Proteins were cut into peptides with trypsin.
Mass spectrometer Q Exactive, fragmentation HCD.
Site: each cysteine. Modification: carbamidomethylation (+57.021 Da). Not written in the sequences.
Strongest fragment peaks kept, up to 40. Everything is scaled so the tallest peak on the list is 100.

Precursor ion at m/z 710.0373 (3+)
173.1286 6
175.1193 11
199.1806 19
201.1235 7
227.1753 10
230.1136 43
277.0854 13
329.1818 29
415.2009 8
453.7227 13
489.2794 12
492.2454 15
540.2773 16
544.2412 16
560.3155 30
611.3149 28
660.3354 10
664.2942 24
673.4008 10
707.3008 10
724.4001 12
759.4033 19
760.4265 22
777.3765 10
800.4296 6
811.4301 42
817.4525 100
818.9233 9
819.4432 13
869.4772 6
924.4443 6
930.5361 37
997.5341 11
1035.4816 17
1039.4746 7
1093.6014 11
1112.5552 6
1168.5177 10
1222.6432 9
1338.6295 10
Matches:
  LSNVAVDAVFDSVSIATTYR (probable, 90%)
Chemical formula: C94H150N24O32; Theoretical neutral mass: 2127.0848 Da; Share of listed intensity explained: 21%; Backbone bonds with an ion: 9 of 19; Observed mass: 2127.090 Da; Residues whose order the peaks leave open: L1-S2, N3-V9, S12-V13, T17-Y19
Labelled peaks:
- 175.1193: y1
- 540.2773: y4
- 611.3149: y5
- 724.4001: y6
- 811.4301: y7
- 997.5341: y9
- 1112.5552: y10
- 201.1235: b2
- 869.4772: b9
- 173.1286: a2